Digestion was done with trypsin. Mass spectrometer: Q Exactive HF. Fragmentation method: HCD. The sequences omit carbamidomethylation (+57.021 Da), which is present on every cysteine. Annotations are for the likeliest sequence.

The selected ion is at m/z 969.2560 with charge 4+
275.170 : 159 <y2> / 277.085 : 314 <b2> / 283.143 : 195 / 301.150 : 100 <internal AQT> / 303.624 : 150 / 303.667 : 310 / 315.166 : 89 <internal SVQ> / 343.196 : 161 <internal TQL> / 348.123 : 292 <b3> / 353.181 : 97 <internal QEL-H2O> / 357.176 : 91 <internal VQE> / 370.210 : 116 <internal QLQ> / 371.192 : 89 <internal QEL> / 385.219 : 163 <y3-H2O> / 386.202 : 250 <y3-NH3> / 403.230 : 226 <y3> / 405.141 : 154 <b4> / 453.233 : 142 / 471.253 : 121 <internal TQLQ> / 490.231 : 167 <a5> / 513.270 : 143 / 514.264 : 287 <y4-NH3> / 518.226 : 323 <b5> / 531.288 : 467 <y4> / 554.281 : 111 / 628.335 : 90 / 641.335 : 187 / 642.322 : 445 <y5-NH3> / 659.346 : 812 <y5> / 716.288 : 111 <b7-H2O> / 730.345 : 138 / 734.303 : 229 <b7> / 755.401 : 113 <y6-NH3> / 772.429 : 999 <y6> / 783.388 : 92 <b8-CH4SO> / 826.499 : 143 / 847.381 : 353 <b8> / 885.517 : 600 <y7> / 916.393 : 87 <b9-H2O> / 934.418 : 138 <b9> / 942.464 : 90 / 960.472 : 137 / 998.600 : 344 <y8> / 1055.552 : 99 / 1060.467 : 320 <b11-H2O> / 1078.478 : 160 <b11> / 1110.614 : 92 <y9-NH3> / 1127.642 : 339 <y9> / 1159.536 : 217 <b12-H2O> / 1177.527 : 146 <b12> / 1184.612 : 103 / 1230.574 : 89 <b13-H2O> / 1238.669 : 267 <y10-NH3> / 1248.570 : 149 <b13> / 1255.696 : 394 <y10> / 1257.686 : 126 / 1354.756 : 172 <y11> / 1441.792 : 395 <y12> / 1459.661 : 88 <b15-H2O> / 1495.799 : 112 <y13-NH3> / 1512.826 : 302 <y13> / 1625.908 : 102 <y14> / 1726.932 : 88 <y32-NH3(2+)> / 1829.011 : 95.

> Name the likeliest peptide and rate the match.
M(ox)EAGLSELSGSVAQTVTQLQTTLASVQELLIQQQQK
Chance of being right: 0.99
Not ruled out: nothing close

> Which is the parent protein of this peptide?
Peroxisomal membrane protein PEX14 (PEX14, O75381, Homo sapiens), residues 148 to 183.

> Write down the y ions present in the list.
y2, y3, y4, y5, y6, y7, y8, y9, y10, y11, y12, y13 and y14.

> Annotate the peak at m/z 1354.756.
The ion observed at m/z 1354.756 is y11. It represents the last 11 residues (VQELLIQQQQK), charge 1+.